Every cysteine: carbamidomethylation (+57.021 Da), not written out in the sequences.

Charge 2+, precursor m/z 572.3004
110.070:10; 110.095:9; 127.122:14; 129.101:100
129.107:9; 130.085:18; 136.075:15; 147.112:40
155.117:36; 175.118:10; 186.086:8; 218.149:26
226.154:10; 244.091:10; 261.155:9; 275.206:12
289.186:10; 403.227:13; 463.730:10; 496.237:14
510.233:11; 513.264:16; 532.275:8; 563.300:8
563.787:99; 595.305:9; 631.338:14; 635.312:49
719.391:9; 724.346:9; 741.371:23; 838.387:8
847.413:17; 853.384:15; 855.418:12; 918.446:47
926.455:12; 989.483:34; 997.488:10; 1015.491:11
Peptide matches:
  [+26.0157]-KAATDVENAAK (confidence 0.90)
Modified residues: an acetaldehyde adduct on the N-terminus | Calculated monoisotopic mass: 1142.5932 Da | Share of listed intensity explained: 79% | Cleavages seen: 9 of 10 | Observed mass: 1142.586 Da | Residues the ladder does not order: T4-D5
Peak annotations: y_1 (147.11), y_2 (218.15), y_3 (289.19), y_4 (403.23), y_5 (532.28), y_6 (631.34), y_8 (847.41), y_9 (918.45), y_10 (989.48), b_1 (155.12), b_2 (226.15), b_5 (513.26), b_7 (741.37), b_8 (855.42), b_9 (926.46), b_9^2+ (463.73), b_10 (997.49), y_1-H2O (129.10), y_1-NH3 (130.09), b_5-NH3 (496.24), b_6-NH3 (595.31), b_7-NH3 (724.35), b_8-NH3 (838.39), a_1 (127.12), parent-H2O^2+ (563.30), parent-NH3^2+ (563.79), int. NA (186.09), int. EN (244.09)

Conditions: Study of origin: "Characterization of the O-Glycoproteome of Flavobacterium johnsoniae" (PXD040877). Species: Flavobacterium johnsoniae UW101. Enzyme: trypsin. Data were collected on Orbitrap Fusion Lumos.